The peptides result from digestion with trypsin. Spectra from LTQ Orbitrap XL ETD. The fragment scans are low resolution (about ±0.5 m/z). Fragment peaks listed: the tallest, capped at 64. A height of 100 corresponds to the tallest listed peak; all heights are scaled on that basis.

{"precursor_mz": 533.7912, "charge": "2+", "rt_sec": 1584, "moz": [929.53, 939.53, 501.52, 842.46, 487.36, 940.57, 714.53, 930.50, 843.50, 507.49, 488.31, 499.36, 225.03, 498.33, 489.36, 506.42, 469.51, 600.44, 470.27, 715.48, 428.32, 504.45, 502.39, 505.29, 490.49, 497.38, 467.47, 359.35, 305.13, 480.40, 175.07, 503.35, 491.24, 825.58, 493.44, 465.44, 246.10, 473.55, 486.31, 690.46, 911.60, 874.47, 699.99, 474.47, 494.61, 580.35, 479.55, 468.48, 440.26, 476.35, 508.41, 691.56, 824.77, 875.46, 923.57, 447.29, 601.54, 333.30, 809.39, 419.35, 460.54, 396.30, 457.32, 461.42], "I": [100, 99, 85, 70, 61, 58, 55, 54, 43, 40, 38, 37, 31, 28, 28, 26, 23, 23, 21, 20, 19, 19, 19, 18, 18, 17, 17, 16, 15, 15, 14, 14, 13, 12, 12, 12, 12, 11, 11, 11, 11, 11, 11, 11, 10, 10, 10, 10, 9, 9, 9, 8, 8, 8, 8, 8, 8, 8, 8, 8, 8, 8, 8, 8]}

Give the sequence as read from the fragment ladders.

With m/z 533.7912 and charge 2+, the precursor has a neutral mass of 1065.568 Da.

y fragments, read from the C-terminus, starting with one water and one proton (19.018):
y1 175.07: +156.05 = R
y2 246.10: +71.03 = A
y3 359.35: +113.25 = L/I
y4 487.36: +128.01 = K/Q
y5 600.44: +113.08 = L/I
y6 714.53: +114.09 = N
y7 842.46: +127.93 = K/Q
y8 929.53: +87.07 = S
End of the y ladder to MH+: 137.05 = H

b series, N-terminal residue first, counted from a proton (1.007):
b2 225.03: +224.02 = a gap (could be H + S, in either order)
b? 580.35: +355.32 = an unresolved gap

Record: peptide HSQNLQLAR, matched; mass 1065.568 Da, calculated. The steps do not tell L from I or K from Q, so the letters chosen there are not shown by the ladders.

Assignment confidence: confident, 99%
Ions assigned:
y1 175.07
y2 246.10
y3 359.35
y4 487.36
y5 600.44
y6 714.53
y7 842.46
y8 929.53
y8++ 465.44
b2 225.03
b5 580.35
b6-H2O 690.46
b8-H2O 874.47
y5 M+1 601.54
y6 M+1 715.48
y7 M+1 843.50
y8 M+1 930.50